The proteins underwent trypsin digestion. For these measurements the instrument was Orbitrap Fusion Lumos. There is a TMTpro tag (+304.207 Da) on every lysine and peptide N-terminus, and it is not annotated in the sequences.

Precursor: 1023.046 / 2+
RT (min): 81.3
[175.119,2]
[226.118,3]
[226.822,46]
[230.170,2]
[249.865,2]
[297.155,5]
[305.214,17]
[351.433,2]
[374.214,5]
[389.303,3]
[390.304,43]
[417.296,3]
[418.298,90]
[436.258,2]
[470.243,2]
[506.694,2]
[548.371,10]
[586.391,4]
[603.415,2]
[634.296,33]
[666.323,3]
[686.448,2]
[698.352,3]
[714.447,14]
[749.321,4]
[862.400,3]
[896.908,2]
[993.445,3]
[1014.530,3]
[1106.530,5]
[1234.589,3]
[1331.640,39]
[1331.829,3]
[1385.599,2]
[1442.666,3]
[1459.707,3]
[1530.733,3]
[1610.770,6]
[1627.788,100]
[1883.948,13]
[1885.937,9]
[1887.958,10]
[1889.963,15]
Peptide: IPAQPQLMLDMEQAR
Conf.: high, 99%
Modifications: only the fixed ones
Elemental formula: C82[13C]7H150N22[15N]2O26S2
Intensity explained: 76%
Bonds covered: 12 of 14
Precursor neutral mass: 2044.077 Da
Explained peaks:
[175.119,2] y1
[226.118,3] internal QP
[226.822,46] unknown
[230.170,2] unknown
[249.865,2] unknown
[297.155,5] internal PAQ
[305.214,17] intact tag
[351.433,2] unknown
[374.214,5] y3
[389.303,3] unknown
[390.304,43] a1
[417.296,3] unknown
[418.298,90] b1
[436.258,2] unknown
[470.243,2] internal PQLM
[506.694,2] unknown
[548.371,10] unknown
[586.391,4] b3
[603.415,2] unknown
[634.296,33] y5
[666.323,3] y11^2+
[686.448,2] a4
[698.352,3] internal PQLMLD
[714.447,14] b4
[749.321,4] y6
[862.400,3] y7
[896.908,2] unknown
[993.445,3] y8
[1014.530,3] precursor-NH3^2+
[1106.530,5] y9
[1234.589,3] y10
[1331.640,39] y11
[1331.829,3] unknown
[1385.599,2] unknown
[1442.666,3] y12-NH3
[1459.707,3] y12
[1530.733,3] y13
[1610.770,6] y14-NH3
[1627.788,100] y14
[1883.948,13] unknown
[1885.937,9] unknown
[1887.958,10] unknown
[1889.963,15] unknown